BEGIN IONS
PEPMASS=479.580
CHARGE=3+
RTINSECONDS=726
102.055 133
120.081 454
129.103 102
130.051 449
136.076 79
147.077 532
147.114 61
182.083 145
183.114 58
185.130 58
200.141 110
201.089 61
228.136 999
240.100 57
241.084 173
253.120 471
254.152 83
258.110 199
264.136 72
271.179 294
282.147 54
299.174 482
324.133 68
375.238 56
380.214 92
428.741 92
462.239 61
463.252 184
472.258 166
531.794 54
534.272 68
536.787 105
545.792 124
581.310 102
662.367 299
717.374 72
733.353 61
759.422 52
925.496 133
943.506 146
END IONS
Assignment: KPIHADPPSFAEQ
Conf.: high, 99%
Other candidates: none
PTMs: none | Calculated mass: 1435.7096 Da | Share of listed intensity explained: 51% | Protein match: ATP synthase subunit beta, mitochondrial (ATP2, P00830) | Residues: 148-160 | Organism: Saccharomyces cerevisiae | Precursor neutral mass: 1435.718 Da | Peptide ends: one end was not made by the enzyme | Order taken from the database: K1-D6
Ion assignments:
| m/z | ion |
|---|---|
| 147.077 | y1 |
| 662.367 | b6 |
| 759.422 | b7 |
| 380.214 | b7^2+ |
| 428.741 | b8^2+ |
| 943.506 | b9 |
| 472.258 | b9^2+ |
| 545.792 | b10^2+ |
| 581.310 | b11^2+ |
| 130.051 | y1-NH3 |
| 258.110 | y2-H2O |
| 925.496 | b9-H2O |
| 463.252 | b9-H2O^2+ |
| 536.787 | b10-H2O^2+ |
| 201.089 | internal-AE |
| 264.136 | internal-PPS-H2O |
| 282.147 | internal-PPS |
| 324.133 | internal-HAD |
| 534.272 | internal-PIHAD |
| 102.055 | immonium E |
| 120.081 | immonium F |

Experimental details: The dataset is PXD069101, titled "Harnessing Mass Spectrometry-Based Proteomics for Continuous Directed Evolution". The origin of the sample is Saccharomyces cerevisiae. Sample conditions: method: nano C18 LC, Orbitrap Fusion DDA, label-free. Proteolysis: trypsin. Dissociation method: HCD.